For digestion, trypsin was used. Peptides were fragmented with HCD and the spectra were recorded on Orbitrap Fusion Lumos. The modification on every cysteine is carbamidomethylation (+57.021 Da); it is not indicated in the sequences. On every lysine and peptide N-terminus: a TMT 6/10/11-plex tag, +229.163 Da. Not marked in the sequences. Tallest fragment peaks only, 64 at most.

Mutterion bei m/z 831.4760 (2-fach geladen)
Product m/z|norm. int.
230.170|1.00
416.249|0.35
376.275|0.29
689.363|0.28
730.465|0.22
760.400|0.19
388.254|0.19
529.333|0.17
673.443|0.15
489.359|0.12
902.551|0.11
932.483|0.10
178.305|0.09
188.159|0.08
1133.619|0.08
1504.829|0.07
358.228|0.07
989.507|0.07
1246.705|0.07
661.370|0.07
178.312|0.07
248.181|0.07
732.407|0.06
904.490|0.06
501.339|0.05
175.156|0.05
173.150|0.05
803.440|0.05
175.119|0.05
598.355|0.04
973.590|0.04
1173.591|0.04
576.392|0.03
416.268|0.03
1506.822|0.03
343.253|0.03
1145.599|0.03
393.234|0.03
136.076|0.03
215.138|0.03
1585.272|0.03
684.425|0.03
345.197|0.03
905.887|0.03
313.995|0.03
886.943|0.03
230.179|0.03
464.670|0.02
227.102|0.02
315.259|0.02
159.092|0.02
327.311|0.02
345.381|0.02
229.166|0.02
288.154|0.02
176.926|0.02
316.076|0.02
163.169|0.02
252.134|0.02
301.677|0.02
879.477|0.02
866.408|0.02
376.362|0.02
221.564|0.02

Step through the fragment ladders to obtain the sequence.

With a charge of 2+, the precursor at m/z 831.4760 amounts to 1660.937 Da as a neutral molecule.

y series read C-terminus first; origin at water plus a proton (19.018):
y1 376.275: +357.257 = K(+229.16)
y2 489.359: +113.084 = L/I
y3 576.392: +87.033 = S
y4 673.443: +97.051 = P
y5 730.465: +57.022 = G
y7 902.551: +172.086 = a mass that would fit A + T
y8 973.590: +71.039 = A
y9 1133.619: +160.029 = C(+57.02)
y10 1246.705: +113.086 = L/I
Delta (MH+ - last y): 415.24 = W with the terminal +229.16

b fragments, read from the N-terminus, starting with one proton (1.007):
b1 416.249: +415.242 = W with the terminal +229.16
b2 529.333: +113.084 = L/I
b3 689.363: +160.030 = C(+57.02)
b4 760.400: +71.037 = A
b6 932.483: +172.083 = a mass that would fit A + T
b7 989.507: +57.024 = G
b9 1173.591: +184.084 = a mass that would fit P + S
The whole peptide (MH+ - H2O) lies 470.34 above the last b ion, matching a mass that would fit K(+229.16) + L/I

These singly charged ions give only part of the sequence: WLCA(172.083 Da)GPSLK. Leu and Ile weigh the same, so both are written L.

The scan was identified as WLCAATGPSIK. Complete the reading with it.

- AT: calculated 172.085, observed 172.083
Peptide mass: 1660.938 Da (calculated).

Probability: 0.99
Peak annotations:
159.092: Imm-W
230.170: cleaved tag
376.275: y1+
388.254: a1+
416.249: b1+
489.359: y2+
501.339: a2+
529.333: b2+
576.392: y3+
661.370: a3+
673.443: y4+
689.363: b3+
730.465: y5+
732.407: a4+
760.400: b4+
902.551: y7+
904.490: a6+
932.483: b6+
973.590: y8+
989.507: b7+
1133.619: y9+
1145.599: a9+
1173.591: b9+
1246.705: y10+